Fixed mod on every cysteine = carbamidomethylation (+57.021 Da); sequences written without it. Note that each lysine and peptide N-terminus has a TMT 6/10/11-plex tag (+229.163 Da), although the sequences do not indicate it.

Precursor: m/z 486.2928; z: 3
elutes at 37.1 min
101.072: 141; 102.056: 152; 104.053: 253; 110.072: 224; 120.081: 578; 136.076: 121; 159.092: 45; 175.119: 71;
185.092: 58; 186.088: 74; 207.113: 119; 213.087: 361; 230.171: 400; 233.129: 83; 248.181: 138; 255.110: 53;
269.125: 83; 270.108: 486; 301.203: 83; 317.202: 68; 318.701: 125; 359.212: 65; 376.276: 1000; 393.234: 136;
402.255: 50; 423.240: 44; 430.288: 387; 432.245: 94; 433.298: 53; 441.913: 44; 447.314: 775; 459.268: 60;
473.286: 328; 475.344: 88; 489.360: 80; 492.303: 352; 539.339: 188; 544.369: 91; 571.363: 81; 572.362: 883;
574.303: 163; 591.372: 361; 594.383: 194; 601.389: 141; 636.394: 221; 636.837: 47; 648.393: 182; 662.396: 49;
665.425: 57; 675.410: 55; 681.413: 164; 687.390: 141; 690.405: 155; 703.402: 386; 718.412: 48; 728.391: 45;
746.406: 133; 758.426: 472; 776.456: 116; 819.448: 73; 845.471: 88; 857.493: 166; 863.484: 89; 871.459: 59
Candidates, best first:
  YVVGQSFAK - 99%
Elemental formula: C63[13C]8H111N13[15N]2O17
Calculated mass: 1455.8491 Da
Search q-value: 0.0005
Protein's organism: Rattus norvegicus
Precursor neutral mass: 1455.857 Da
Stretches of unproven order: none
Peak annotations: 101.072 imm Q, 120.081 imm F, 136.076 imm Y, 186.088 int. GQ, 230.171 intact tag, 376.276 y(1), 393.234 b(1), 430.288 y(2)-NH3, 447.314 y(2), 492.303 b(2), 591.372 b(3), 594.383 y(3), 648.393 b(4), 681.413 y(4), 776.456 b(5), 845.471 b(6)-H2O, 863.484 b(6)

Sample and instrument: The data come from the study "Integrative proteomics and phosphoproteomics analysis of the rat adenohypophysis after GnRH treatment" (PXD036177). Source organism: Rattus norvegicus. Recorded for this sample: material: adenohypophysis; multiplexed conditions: negative control and GnRH (gonadorelin) treated. Digestion: trypsin. Fragmentation was carried out by HCD, with Q Exactive HF as the instrument.